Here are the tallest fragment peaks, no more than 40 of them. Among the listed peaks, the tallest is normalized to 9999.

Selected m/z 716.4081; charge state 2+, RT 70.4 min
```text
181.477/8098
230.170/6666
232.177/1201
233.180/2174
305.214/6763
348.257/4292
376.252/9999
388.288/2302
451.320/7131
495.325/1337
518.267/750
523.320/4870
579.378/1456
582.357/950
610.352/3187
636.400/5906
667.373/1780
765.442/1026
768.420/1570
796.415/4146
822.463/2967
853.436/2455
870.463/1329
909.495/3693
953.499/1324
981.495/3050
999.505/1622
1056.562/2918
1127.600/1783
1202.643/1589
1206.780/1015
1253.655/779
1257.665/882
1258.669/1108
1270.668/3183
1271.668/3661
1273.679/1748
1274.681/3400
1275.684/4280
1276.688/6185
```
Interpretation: (tmtpro)-AFSGEGQK(tmtpro)
ID confidence: confident, 99%
Formula: C51[13C]14H104N12[15N]4O19 | Error: +0.1 ppm | Explained intensity: 57% | Observed mass: 1430.802 Da
Fragment annotation:
305.214	whole tag
348.257	a1
376.252	b1
451.320	y1
495.325	a2
523.320	b2
579.378	y2
582.357	a3
610.352	b3
636.400	y3
667.373	b4
765.442	y4
768.420	a5
796.415	b5
822.463	y5
853.436	b6
909.495	y6
953.499	a7
981.495	b7
1056.562	y7

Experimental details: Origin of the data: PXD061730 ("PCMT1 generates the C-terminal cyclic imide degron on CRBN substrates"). Species in the dataset: Homo sapiens and Mus musculus. Sample conditions: run type: fraction series; material: hippocampus; tmt channels: wild type and Crbn knockout mice (4 each); fraction: 7. The digest was prepared with trypsin. Instrument = Orbitrap Eclipse; fragmentation = HCD.